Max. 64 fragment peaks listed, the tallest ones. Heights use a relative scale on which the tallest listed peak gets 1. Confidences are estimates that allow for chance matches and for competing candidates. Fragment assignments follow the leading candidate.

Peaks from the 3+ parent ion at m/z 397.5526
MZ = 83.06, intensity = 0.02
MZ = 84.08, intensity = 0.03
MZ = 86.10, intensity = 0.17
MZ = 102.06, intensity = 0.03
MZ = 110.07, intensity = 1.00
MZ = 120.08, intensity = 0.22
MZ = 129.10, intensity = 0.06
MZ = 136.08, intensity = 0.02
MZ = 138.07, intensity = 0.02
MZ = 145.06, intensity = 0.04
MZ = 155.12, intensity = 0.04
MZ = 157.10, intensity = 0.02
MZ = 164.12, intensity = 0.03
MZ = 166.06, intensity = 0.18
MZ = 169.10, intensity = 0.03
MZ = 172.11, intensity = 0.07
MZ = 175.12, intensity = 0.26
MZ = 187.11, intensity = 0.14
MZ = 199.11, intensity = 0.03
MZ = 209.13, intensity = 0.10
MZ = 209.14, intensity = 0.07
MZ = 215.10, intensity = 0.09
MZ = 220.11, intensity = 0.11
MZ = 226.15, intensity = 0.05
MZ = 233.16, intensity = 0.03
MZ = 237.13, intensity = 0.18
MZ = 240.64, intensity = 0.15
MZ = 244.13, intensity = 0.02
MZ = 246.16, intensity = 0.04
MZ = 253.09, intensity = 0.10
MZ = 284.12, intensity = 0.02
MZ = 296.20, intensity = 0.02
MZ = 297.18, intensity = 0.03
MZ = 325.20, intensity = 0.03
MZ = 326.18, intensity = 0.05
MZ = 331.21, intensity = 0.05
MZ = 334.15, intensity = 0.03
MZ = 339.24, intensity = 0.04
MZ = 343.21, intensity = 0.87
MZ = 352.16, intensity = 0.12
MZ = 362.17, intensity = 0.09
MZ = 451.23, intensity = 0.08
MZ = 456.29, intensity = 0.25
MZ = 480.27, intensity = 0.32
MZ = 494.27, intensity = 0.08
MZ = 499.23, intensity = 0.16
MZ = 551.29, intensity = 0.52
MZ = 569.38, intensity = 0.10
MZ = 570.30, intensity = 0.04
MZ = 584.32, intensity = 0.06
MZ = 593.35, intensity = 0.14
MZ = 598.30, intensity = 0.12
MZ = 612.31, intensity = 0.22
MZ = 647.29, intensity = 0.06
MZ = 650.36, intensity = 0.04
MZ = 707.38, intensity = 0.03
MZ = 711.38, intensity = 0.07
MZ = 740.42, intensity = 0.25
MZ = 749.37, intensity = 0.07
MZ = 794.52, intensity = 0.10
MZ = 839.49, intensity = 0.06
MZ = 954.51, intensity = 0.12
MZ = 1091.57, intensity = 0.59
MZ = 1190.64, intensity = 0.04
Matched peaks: 86.10 immonium L/I | 110.07 immonium H | 120.08 immonium F | 169.10 int(PA) | 172.11 y3++ | 175.12 y1+ | 187.11 int(DV-CO) | 209.14 a2+ | 215.10 int(DV) | 237.13 b2+ | 240.64 y4++ | 246.16 y2+ | 253.09 int(HD) | 297.18 y5++ | 325.20 y3-H2O+ | 326.18 y3-NH3+ | 334.15 b3-H2O+ | 343.21 y3+ | 352.16 b3+ | 362.17 int(DVF) | 451.23 b4+ | 480.27 y4+ | 499.23 int(HDVF) | 570.30 a5+ | 593.35 y5+ | 598.30 b5+ | 711.38 b6+ | 740.42 y6+ | 839.49 y7+ | 954.51 y8+ | 1091.57 y9+ | 1190.64 prec+
First choice: VHDVFIHPAR
Confidence: very high
Monoisotopic mass: 1189.6356 Da; Precursor error: +0.3 ppm; Intensity explained: 70%; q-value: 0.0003; Source protein: Putative Glycosyltransferase (NCAV_0578, A0A2K5AQ42); Position in protein: 296-305; Species: Candidatus Nitrosocaldus

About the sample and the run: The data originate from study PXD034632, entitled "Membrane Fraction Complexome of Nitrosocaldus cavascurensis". The sample under study is from Candidatus Nitrosocaldus cavascurensis. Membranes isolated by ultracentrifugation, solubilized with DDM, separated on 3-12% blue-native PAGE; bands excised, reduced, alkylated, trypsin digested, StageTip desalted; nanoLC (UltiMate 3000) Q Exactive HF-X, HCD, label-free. Recorded for this sample: material: cell membrane fraction; medium: freshwater medium with 1 mM ammonium chloride and 1 mM pyruvate; setting: bioreactor batch culture at 68 °C, pH 7.0; extract: n-dodecyl-beta-D-maltoside solubilized membrane proteins, blue-native PAGE gel bands. The proteins underwent trypsin digestion. The peak lists were processed by MaxQuant, which moves fragments of known charge to their 1+ m/z.